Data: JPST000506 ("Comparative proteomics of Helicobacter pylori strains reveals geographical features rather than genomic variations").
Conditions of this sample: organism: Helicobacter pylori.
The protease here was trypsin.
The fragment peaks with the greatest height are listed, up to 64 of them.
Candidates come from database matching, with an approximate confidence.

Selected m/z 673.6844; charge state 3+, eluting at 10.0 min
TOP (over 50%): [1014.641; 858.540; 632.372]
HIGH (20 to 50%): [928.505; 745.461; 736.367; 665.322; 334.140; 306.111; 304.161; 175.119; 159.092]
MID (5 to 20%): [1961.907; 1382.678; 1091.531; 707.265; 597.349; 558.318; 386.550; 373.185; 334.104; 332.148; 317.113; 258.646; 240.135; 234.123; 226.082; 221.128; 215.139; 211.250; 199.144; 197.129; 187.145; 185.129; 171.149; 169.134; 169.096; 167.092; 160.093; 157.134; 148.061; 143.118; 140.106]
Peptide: HH[Carbamidomethyl]LIGLEAINQAFVDER
Probability: 20%
Alternative assignments: H[Carbamidomethyl]HLIGLEAINQAFVDER (prob. 15%); [Carbamidomethyl]-HHLIGLEAINQAFVDER (prob. 5%); anything else (prob. 60%)
The peaks do not settle the modification site.
Precursor neutral mass: 2018.031 Da
Fragment annotation (top candidate): 175.12 is y1; 304.16 is y2; 332.15 is b2; 558.32 is b4; 665.32 is y5; 736.37 is y6; 928.51 is b8; 1091.53 is y9